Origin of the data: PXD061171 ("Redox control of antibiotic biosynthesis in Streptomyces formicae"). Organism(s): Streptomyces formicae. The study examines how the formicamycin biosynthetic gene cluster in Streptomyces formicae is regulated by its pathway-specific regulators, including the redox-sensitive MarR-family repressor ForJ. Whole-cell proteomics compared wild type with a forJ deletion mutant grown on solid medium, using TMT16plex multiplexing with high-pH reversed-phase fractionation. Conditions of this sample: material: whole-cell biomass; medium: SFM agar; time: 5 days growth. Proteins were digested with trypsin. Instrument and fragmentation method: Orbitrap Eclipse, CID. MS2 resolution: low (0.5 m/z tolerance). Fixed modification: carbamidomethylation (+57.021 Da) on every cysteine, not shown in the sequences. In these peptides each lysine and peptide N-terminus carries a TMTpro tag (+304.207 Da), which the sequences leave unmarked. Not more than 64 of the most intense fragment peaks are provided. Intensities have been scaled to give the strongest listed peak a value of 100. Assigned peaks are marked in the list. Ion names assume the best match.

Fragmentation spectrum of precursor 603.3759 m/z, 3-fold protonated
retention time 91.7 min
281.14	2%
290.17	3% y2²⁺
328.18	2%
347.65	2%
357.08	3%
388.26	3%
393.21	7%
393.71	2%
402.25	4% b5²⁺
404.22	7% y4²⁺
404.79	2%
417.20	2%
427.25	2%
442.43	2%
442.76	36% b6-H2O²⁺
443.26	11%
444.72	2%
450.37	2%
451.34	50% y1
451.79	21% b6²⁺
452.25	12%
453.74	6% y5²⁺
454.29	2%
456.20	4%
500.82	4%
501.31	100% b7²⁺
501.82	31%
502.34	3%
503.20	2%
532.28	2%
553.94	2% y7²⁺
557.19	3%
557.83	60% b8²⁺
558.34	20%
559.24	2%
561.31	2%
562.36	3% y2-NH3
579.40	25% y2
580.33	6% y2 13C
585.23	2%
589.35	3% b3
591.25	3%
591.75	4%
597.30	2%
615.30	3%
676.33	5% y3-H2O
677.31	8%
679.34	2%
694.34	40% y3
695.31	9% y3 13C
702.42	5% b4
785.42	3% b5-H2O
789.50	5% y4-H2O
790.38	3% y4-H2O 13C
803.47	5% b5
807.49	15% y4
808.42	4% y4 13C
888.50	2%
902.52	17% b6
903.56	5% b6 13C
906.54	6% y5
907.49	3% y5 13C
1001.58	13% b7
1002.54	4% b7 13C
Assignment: NGLLTVVLDQK (secure, 99%)
Mods: only the fixed ones; Elemental formula: C69[13C]14H144N16[15N]4O23; Theoretical neutral mass: 1807.1064 Da; Precursor mass error: -0.3 ppm; Share of listed intensity explained: 75%; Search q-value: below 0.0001; Neutral mass: 1807.106 Da; Order not fixed by the main ion series: N1-L3